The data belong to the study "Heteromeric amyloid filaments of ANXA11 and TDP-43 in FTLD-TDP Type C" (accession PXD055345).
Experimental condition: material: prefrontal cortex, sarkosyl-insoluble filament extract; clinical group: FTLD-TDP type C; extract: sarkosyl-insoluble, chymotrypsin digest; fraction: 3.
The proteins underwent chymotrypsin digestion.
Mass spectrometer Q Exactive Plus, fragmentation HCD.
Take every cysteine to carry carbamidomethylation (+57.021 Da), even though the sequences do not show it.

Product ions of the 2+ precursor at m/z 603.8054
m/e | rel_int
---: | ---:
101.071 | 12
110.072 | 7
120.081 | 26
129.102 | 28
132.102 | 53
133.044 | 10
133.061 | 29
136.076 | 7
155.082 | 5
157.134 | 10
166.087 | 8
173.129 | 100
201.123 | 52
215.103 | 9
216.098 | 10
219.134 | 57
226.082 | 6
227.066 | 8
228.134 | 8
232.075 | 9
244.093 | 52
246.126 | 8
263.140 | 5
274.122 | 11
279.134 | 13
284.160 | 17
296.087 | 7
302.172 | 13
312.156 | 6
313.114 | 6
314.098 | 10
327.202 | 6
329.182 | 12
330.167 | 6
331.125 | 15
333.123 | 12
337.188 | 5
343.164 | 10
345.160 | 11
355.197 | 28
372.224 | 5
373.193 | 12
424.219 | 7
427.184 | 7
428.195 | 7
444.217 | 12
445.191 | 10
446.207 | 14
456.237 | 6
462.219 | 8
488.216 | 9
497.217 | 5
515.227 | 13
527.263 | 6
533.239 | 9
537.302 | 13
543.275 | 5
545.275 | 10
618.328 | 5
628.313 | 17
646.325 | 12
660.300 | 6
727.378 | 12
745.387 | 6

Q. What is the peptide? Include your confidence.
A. SLTACLVDQSL - near certain

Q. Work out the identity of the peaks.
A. {"132.10": "y1", "219.13": "y2", "462.22": "y4", "201.12": "b2", "302.17": "b3", "533.24": "b5", "646.33": "b6", "745.39": "b7", "329.18": "y3-H2O", "330.17": "y3-NH3", "445.19": "y4-NH3", "543.28": "y5-H2O", "284.16": "b3-H2O", "355.20": "b4-H2O", "515.23": "b5-H2O", "628.31": "b6-H2O", "727.38": "b7-H2O", "173.13": "a2", "618.33": "a6", "215.10": "internal VD", "216.10": "internal QS", "232.08": "internal AC", "244.09": "internal DQ", "246.13": "internal CL-CO", "274.12": "internal CL", "313.11": "internal DQS-H2O", "331.13": "internal DQS", "333.12": "internal TAC", "343.16": "internal VDQ", "345.16": "internal ACL", "373.19": "internal CLV", "446.21": "internal LTAC", "488.22": "internal CLVD", "101.07": "imm Q", "133.04": "imm C(cam)"}

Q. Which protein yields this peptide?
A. Thy-1 membrane glycoprotein (THY1, P04216), residues 24 to 34.

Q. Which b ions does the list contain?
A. b2, b3, b5, b6 and b7.

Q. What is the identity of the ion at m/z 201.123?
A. mz=201.123; ion=b2; description=the first 2 residues (SL), charge 1+

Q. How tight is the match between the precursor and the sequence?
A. Using the theoretical m/z of 603.8054, one obtains an error of 0.0 ppm.